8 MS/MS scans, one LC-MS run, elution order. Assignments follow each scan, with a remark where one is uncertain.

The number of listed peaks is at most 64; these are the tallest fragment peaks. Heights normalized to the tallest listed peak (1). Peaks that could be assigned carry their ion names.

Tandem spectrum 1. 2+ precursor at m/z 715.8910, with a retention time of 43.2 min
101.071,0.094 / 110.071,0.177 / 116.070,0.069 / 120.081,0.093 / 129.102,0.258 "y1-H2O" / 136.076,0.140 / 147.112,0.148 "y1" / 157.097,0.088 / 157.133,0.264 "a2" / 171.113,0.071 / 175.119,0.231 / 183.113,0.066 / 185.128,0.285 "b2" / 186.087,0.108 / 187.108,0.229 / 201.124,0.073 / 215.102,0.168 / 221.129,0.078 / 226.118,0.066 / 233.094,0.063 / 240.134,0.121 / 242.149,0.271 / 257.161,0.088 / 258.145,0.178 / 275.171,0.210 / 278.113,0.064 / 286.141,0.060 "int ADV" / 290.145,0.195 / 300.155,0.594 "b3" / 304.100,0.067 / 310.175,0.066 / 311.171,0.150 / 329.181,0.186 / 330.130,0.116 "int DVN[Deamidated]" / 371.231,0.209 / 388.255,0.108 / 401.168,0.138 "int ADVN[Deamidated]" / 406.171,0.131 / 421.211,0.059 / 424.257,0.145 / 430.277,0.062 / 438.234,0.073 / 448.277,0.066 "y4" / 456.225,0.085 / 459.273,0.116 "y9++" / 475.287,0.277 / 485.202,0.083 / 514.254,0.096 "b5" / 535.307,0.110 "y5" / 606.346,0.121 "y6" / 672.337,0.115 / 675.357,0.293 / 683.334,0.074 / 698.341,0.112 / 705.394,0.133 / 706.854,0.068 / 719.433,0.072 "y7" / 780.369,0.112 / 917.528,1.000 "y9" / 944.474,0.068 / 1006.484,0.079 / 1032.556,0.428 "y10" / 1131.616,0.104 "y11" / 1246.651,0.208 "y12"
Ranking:
1) IADVN[Deamidated]PTLASTTVK | 99%
Calculated monoisotopic mass: 1429.7664 Da
Cleavages seen: 9 of 13
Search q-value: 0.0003
Order not fixed by the main ion series: I1-A2, P6-T7, T11-V13

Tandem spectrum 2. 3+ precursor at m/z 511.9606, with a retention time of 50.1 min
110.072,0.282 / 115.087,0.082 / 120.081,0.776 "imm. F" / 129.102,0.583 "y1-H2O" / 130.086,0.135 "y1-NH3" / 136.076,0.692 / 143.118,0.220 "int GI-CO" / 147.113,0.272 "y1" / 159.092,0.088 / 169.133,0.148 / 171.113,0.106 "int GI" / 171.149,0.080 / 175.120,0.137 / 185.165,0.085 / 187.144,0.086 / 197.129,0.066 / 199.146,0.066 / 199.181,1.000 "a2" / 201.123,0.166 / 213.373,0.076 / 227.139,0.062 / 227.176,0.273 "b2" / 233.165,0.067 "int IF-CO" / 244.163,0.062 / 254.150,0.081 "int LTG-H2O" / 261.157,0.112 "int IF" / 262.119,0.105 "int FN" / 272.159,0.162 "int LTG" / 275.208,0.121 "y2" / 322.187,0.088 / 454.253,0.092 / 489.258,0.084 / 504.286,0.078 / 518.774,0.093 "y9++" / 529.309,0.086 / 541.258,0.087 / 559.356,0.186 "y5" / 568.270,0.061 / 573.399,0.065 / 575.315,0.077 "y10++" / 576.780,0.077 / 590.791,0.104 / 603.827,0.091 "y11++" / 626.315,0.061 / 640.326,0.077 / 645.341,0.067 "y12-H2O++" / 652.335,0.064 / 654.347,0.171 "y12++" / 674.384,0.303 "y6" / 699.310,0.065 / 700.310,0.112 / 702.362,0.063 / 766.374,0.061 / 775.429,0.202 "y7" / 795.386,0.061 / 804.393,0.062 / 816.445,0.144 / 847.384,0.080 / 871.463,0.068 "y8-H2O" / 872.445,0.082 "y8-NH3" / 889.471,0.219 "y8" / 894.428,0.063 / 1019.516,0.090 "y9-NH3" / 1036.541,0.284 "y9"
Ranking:
1) LLTGIFNTN[Deamidated]GNIKK | 99%
Calculated monoisotopic mass: 1532.8562 Da
Cleavages seen: 10 of 13
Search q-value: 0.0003
Order not fixed by the main ion series: G10-I12

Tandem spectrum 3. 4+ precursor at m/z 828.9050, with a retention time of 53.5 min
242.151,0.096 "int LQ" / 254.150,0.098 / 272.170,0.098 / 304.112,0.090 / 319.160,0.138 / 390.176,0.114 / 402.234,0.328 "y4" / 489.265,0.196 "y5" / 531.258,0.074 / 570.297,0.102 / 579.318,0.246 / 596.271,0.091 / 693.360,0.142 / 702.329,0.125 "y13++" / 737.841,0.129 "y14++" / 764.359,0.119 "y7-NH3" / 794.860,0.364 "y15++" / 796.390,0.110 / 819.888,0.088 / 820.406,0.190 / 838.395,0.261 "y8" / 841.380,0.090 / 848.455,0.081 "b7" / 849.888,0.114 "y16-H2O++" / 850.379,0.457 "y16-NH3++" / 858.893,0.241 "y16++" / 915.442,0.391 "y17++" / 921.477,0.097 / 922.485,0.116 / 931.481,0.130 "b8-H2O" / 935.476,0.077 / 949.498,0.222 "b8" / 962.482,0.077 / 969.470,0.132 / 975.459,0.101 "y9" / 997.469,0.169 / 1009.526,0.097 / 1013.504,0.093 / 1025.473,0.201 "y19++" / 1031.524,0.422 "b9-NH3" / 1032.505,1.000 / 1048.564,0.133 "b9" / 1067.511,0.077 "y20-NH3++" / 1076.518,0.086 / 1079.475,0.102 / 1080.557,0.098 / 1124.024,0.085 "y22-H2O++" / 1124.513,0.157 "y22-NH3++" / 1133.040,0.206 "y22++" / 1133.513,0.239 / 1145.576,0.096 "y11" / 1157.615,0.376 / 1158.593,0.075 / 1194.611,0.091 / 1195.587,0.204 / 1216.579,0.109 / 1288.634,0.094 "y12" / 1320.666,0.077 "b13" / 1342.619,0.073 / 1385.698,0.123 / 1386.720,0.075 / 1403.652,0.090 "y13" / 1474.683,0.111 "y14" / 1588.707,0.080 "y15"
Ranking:
1) LTLDKNYTVGGTGYLQNADE[Methyl]IGHGYESPGTK | 80%
2) LTLDKNYTVGGTGYLQNAD[Methyl]EIGHGYESPGTK | 5%

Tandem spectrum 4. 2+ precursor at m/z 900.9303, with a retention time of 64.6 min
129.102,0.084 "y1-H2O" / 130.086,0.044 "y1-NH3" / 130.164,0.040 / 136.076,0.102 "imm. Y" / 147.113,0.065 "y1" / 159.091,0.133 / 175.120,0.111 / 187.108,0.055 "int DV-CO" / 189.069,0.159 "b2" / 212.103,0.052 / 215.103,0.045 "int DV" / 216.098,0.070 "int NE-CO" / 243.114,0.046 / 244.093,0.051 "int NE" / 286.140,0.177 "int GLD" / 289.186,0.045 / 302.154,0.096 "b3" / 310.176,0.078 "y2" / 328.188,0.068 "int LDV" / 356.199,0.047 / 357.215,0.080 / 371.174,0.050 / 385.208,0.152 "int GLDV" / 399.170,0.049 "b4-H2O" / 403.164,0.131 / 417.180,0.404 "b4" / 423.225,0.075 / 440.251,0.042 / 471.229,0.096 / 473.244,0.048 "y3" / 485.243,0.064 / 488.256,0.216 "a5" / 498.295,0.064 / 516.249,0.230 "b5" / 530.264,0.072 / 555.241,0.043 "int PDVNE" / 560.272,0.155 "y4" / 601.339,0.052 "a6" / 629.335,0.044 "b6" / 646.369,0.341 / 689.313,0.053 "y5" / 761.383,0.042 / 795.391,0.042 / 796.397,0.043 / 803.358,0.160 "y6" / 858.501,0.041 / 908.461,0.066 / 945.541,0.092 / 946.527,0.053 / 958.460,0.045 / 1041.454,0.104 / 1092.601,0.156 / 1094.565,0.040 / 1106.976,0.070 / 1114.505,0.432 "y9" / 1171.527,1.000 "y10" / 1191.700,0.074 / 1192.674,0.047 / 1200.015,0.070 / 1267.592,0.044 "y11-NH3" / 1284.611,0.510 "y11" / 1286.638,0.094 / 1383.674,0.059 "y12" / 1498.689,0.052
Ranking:
1) MGLDVLGPDVNESYYK picked at isotope +1 | 99%
Calculated monoisotopic mass: 1798.8448 Da
Cleavages seen: 12 of 15
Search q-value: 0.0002
Order not fixed by the main ion series: M1-G2, P8-V10

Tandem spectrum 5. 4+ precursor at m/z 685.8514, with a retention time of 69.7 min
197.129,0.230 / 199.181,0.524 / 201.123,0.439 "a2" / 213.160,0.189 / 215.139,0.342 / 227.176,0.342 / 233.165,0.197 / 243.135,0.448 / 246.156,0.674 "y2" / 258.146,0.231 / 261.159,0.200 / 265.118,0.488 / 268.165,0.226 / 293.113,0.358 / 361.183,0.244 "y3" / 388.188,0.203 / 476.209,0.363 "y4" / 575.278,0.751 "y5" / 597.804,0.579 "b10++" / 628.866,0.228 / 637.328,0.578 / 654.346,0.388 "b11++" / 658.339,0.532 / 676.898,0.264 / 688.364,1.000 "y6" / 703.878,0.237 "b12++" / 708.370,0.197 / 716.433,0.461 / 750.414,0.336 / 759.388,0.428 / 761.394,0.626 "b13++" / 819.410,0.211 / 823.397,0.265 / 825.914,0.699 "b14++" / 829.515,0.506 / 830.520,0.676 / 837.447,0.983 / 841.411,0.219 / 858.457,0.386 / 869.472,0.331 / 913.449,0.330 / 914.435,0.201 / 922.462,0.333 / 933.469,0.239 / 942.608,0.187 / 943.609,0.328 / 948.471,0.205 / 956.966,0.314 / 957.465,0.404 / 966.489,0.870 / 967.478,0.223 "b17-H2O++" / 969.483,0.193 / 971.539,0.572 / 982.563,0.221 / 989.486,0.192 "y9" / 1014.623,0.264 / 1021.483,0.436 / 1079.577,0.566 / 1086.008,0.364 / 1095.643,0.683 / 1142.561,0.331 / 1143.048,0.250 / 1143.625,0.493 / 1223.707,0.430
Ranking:
1) DLVQRPHNYAIVDEVDSVLVDDAR picked at isotope +2 | 90%
Calculated monoisotopic mass: 2737.3671 Da
Cleavages seen: 11 of 23
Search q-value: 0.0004
Order not fixed by the main ion series: D1-A10, D16-V18, A23-R24

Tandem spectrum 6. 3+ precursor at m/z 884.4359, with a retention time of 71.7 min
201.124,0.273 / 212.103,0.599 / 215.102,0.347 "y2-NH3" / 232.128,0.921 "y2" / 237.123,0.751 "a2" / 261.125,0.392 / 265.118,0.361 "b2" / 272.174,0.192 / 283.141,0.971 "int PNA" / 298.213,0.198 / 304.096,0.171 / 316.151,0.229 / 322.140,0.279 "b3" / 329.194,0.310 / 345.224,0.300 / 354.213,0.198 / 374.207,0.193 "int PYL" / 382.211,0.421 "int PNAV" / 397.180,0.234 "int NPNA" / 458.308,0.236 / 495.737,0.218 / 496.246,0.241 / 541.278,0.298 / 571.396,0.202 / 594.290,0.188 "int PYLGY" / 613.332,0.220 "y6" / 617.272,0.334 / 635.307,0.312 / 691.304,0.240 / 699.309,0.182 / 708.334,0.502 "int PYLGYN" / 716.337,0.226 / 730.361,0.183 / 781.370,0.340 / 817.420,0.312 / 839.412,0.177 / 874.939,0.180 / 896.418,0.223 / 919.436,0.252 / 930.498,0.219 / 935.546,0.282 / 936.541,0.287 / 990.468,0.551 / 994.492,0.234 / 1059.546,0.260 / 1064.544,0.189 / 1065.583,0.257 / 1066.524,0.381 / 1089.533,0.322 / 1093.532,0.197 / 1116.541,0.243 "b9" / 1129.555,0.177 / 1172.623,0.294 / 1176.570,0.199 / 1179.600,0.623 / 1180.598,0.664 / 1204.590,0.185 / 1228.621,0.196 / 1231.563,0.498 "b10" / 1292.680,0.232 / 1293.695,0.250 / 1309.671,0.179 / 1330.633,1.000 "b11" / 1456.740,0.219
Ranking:
1) TYGINFKEYDVPYLGYNPNAVVN picked at isotope +1 | 85%
Calculated monoisotopic mass: 2649.2751 Da
Cleavages seen: 7 of 22
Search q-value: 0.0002
Order not fixed by the main ion series: T1-Y2, I4-Y9, P12-N17, P18-V21, V22-N23

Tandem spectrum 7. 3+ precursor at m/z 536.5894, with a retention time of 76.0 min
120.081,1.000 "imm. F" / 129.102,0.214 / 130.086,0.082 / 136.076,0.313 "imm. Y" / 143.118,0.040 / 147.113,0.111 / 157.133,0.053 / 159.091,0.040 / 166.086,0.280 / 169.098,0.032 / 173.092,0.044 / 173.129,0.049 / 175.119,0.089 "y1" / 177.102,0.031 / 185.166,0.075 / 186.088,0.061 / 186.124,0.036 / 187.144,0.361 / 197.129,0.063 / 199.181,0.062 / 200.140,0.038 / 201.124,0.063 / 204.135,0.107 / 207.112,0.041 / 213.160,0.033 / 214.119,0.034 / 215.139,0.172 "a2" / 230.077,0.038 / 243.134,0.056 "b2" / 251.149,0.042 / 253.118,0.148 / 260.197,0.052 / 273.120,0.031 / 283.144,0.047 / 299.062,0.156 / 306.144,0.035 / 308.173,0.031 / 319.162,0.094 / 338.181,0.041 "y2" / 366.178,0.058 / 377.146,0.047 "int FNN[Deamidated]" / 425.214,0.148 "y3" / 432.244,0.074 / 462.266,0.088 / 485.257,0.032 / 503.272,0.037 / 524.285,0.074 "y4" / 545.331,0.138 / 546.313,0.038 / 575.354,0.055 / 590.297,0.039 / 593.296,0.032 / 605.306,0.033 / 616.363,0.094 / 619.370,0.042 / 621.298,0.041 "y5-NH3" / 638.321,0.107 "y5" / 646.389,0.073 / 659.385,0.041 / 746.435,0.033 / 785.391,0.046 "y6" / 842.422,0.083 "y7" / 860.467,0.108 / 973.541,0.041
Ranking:
1) ELFNN[Deamidated]FGFNVSYR | 45%
2) ELFN[Deamidated]NFGFNVSYR | 40%

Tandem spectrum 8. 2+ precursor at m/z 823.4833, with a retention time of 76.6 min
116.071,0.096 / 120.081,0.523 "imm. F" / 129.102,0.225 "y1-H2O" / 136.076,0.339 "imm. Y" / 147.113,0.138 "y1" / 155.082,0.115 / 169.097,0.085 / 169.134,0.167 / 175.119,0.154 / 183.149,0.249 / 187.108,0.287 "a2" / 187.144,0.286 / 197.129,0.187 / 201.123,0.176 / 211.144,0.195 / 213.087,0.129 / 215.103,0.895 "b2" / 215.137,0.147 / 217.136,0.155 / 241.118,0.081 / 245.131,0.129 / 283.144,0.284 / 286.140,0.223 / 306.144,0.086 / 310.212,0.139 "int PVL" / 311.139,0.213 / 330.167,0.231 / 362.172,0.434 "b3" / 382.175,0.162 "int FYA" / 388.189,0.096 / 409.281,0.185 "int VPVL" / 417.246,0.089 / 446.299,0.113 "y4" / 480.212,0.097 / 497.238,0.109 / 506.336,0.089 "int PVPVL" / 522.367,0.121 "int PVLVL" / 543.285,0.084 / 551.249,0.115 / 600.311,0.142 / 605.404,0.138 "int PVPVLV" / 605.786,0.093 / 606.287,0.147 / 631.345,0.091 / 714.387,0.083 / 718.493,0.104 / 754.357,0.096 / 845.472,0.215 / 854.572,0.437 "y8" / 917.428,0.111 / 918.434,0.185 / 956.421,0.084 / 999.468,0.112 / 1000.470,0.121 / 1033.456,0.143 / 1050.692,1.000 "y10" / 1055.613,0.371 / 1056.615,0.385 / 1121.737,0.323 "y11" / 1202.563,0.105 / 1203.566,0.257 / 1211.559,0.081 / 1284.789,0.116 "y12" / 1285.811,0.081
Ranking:
1) AE[Methyl]FYAPVPVLVLSVK | 90%
Calculated monoisotopic mass: 1644.9491 Da
Cleavages seen: 7 of 14
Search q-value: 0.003
Order not fixed by the main ion series: A1-E2, P6-V7, P8-V11, L12-V14

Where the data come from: The sample was sourced from Maribacter sp. MAR_2009_72. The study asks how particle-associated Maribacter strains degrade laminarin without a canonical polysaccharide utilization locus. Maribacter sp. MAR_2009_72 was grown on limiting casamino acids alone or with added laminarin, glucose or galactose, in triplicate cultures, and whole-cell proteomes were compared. The enzyme used for digestion was trypsin. Fragmentation was carried out by HCD, with Q Exactive HF as the instrument.